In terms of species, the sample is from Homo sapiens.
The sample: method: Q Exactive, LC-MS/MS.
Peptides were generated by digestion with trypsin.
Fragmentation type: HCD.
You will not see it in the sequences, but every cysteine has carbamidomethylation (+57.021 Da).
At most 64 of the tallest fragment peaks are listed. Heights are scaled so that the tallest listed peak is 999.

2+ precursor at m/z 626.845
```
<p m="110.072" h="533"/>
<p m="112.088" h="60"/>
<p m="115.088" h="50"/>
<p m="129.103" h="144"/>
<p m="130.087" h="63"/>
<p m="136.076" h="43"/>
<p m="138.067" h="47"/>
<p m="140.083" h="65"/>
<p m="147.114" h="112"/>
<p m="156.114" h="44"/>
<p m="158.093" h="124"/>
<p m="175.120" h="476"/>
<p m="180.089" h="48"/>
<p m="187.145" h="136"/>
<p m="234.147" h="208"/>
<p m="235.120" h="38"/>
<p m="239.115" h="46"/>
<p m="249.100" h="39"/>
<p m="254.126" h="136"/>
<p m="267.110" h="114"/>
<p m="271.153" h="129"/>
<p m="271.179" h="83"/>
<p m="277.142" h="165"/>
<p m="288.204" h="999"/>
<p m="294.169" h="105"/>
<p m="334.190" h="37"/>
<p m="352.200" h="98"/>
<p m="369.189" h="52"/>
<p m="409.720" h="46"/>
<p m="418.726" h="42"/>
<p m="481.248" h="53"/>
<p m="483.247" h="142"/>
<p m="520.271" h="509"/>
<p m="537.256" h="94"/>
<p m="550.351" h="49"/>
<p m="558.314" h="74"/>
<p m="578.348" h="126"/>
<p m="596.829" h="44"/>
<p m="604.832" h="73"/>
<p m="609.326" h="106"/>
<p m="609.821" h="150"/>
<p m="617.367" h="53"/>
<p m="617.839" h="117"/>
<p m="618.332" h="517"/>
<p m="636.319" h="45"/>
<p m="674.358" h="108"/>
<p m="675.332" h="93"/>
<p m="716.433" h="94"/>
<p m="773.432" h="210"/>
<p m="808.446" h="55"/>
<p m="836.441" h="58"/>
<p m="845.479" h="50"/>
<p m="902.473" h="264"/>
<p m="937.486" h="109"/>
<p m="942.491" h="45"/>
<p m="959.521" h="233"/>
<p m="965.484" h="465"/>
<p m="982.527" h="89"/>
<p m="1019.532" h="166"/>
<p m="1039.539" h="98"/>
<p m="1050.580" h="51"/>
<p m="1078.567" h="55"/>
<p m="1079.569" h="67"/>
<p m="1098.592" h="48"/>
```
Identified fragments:
y1 175.12
y2 288.20
y5 617.37
y6 716.43
y7 845.48
y8 959.52
y9++ 558.31
b2 294.17
b4 537.26
b5 636.32
b6++ 369.19
b7 836.44
b7++ 418.73
b8 965.48
b8++ 483.25
b9 1078.57
y1-NH3 158.09
y2-NH3 271.18
y8-NH3 942.49
y9-NH3 1098.59
b2-NH3 277.14
b7-H2O++ 409.72
a7 808.45
a8 937.49
a9 1050.58
precursor-H2O++ 617.84
precursor-NH3++ 618.33
int. RN 271.15
imm. H 110.07
imm. R-NH3 112.09
b9 isotope 1079.57
Best hit: HRNEVTVELR
ID confidence: firm
Elemental formula: C52H89N19O17
Matched intensity: 59%
Protein: Importin subunit alpha-4 (KPNA3, O00505)
Taxon: Homo sapiens
Measured neutral mass: 1251.675 Da
Residues whose order the peaks leave open: none